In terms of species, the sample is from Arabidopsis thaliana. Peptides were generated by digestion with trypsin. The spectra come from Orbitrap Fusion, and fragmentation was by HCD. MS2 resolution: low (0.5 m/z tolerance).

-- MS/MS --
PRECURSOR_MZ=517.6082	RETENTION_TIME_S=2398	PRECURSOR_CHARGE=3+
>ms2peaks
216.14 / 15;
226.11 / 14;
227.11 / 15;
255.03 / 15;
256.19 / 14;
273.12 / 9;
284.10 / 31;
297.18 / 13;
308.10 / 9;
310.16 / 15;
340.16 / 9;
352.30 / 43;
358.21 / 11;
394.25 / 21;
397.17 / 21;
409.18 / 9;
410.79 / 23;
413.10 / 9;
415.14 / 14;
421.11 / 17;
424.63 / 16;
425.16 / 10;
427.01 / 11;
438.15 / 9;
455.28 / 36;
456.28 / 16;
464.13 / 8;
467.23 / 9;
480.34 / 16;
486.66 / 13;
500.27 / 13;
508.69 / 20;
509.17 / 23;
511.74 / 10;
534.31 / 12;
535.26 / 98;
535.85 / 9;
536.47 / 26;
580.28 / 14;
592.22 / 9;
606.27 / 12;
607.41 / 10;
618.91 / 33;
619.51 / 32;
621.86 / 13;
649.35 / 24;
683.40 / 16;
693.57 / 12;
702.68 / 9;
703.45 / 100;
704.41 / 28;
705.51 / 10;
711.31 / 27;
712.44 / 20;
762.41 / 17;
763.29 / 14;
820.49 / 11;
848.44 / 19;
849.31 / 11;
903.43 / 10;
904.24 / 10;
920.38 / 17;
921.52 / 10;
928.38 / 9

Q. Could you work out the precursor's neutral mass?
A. The neutral mass is 1549.803 Da, from (m/z − 1.00728) × 3.

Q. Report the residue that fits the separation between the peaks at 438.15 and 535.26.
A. Gap of 97.11 observed, consistent with residue mass 97.05 for proline (P).

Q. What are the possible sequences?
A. [+42.0106]-GSKPWLHPAPQYK
Certainty: 99%

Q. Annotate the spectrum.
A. 297.18 = b3-H2O, 310.16 = y2, 352.30 = y6^2, 424.63 = b7^2, 438.15 = y3, 508.69 = b9^2, 511.74 = p-H2O^3, 535.26 = y4, 580.28 = b5-H2O, 606.27 = y5, 618.91 = y10^2, 703.45 = y6, 704.41 = y6 M+1, 711.31 = b6, 848.44 = b7, 849.31 = b7 M+1

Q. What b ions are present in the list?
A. b6, b7 and b9.

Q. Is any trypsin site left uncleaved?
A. No, none.

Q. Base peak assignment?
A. m/z 703.45 is identified as y6, representing the last 6 residues (PAPQYK), charge 1+.

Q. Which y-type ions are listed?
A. y2, y3, y4, y5, y6 and y10.